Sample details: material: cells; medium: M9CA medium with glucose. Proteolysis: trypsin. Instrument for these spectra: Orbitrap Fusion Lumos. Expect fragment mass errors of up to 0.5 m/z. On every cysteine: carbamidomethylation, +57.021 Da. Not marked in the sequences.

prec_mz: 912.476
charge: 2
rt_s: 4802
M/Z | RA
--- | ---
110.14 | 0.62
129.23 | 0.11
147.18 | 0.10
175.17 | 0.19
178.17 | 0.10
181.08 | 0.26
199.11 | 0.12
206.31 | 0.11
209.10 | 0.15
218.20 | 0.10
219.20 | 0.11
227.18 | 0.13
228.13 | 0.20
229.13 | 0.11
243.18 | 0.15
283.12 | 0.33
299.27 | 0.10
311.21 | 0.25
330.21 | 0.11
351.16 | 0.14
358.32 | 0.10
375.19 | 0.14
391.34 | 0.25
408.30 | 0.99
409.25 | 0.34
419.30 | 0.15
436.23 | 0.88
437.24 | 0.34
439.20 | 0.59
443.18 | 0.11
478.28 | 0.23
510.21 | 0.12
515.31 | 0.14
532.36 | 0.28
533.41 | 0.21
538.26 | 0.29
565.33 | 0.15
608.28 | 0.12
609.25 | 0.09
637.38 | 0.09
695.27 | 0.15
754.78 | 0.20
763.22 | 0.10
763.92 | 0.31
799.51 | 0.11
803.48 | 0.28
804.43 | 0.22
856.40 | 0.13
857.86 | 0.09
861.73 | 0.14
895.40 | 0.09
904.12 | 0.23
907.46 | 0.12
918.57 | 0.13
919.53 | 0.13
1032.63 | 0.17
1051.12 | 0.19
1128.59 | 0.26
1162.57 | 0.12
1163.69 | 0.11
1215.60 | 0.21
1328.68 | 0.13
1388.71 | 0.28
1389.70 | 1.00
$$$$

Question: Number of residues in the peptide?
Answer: 16 residues long.

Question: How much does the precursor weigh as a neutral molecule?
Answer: It comes to 1822.937 Da, via (m/z − 1.00728) × 2.

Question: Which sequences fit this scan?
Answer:
- LNAHPEMLDASIPLFR	firm, 99%

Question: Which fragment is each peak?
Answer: imm(H) 110.14; y(1) 175.17; b(2) 228.13; b(3) 299.27; a(4) 408.30; b(4)-NH3 419.30; b(4) 436.23; b(4)+i 437.24; b(5)-H2O or y(4)-NH3 515.31; y(4) 532.36; y(7) 803.48; y(8) 918.57; y(10) or b(11)-NH3 1162.57; y(12) 1388.71; b(13) 1389.70

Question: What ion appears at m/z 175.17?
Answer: You are looking at y(1) at m/z 175.17, which corresponds to the last residue (R), charge 1+.

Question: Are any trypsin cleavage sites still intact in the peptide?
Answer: It has none.